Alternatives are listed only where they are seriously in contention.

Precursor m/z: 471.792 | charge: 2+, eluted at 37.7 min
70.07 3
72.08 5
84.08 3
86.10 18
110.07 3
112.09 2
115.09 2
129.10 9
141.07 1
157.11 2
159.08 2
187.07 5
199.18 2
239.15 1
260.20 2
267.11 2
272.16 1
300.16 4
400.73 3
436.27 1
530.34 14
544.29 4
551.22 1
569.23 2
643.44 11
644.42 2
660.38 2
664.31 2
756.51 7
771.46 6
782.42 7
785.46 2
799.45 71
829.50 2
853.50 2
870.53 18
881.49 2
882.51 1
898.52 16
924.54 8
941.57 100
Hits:
  GEIIGKRGI [90%]
Matched intensity: 16%
Cleavages seen: 3 of 8
From protein: ATP synthase F(0) complex subunit g, mitochondrial (ATP5MG, O75964)
Species: Homo sapiens
Precursor neutral mass: 941.569 Da
Stretches of unproven order: G1-E2, G5-I9
Identified fragments:
86.10  imm L/I
530.34  y5
756.51  y7
187.07  b2
300.16  b3
84.08  imm K-NH3
159.08  a2
112.09  imm R-NH3
272.16  a3

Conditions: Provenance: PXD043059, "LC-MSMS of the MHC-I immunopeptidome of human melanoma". Taxon: Homo sapiens. Protease digestion: not performed. Mass spectrometer used: orbitrap.